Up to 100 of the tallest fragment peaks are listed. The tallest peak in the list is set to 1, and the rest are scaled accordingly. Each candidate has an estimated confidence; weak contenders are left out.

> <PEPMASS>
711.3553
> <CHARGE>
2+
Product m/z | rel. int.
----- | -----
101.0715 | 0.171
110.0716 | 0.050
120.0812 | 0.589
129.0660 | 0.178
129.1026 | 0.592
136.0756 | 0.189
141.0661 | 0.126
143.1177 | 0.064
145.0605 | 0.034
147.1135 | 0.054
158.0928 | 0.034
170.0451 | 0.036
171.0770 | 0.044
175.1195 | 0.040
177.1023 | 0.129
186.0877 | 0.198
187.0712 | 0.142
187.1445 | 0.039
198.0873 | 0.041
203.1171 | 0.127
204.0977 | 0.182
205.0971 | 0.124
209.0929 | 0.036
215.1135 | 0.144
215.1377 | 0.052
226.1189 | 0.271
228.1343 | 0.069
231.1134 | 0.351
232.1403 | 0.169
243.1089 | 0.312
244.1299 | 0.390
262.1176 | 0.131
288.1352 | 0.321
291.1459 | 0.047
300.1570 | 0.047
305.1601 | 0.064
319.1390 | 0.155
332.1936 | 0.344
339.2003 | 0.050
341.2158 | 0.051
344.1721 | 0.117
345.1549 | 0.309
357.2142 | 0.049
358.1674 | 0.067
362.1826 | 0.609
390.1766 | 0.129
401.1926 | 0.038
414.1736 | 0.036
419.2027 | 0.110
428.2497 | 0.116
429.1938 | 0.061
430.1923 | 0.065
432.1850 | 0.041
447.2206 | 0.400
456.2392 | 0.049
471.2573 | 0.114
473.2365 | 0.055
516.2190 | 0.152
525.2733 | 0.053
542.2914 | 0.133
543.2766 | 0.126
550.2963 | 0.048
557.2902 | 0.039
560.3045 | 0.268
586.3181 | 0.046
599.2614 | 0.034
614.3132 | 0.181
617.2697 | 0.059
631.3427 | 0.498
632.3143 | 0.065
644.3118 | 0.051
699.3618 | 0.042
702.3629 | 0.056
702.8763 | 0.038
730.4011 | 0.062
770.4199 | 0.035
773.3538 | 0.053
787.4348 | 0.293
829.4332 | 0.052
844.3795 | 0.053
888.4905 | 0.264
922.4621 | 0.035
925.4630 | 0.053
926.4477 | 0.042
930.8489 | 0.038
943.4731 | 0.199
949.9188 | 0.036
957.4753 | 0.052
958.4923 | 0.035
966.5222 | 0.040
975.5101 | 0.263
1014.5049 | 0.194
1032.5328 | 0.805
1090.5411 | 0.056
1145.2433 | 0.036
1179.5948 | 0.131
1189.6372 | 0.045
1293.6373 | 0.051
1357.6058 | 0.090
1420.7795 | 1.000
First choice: GAGGFGSTGVALDKNA
Est. probability: 0.99
Other contenders: n/a
Monoisotopic mass: 1420.6947 Da
Mass error: +1.0 ppm
Bonds covered: 11 of 15
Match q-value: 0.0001
Source protein: Deoxyuridine 5'-triphosphate nucleotidohydrolase (BJF96_g2207, A0A2J8F3H2)
Organism: Verticillium dahliae
Observed mass: 1420.696 Da
Order not shown by the fragments: G1-A2, S7-T8, G9-V10, N15-A16
Fragment matches: 101.0715 is a2, 120.0812 is F immonium, 129.0660 is b2, 145.0605 is internal GS, 158.0928 is a3, 177.1023 is internal GF-CO, 186.0877 is b3, 187.0712 is y2-NH3, 204.0977 is y2, 205.0971 is internal GF, 215.1135 is a4, 228.1343 is internal GVA, 243.1089 is b4, 244.1299 is internal DK, 262.1176 is internal GGF, 300.1570 is internal ALD, 319.1390 is internal GGFG, 332.1936 is y3, 341.2158 is internal GVAL, 357.2142 is internal LDK, 362.1826 is a5, 390.1766 is b5, 428.2497 is internal ALDK, 429.1938 is b6-H2O, 430.1923 is y4-NH3, 447.2206 is y4, 471.2573 is internal LDKN, 516.2190 is b7-H2O, 542.2914 is y5-H2O, 543.2766 is y5-NH3, 560.3045 is y5, 614.3132 is y6-NH3, 617.2697 is b8-H2O, 631.3427 is y6, 773.3538 is b10-H2O, 787.4348 is y8, 957.4753 is b12-H2O, 958.4923 is y10-NH3, 975.5101 is y10, 1032.5328 is y11, 1179.5948 is y12, 1293.6373 is y14

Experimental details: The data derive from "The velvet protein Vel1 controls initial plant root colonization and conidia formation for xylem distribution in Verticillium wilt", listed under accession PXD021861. organism=Verticillium dahliae JR2. The peptides come from proteins digested with trypsin. The measurements were made on Q Exactive HF. Where isotope peaks gave a fragment's charge, it was converted to its singly charged m/z.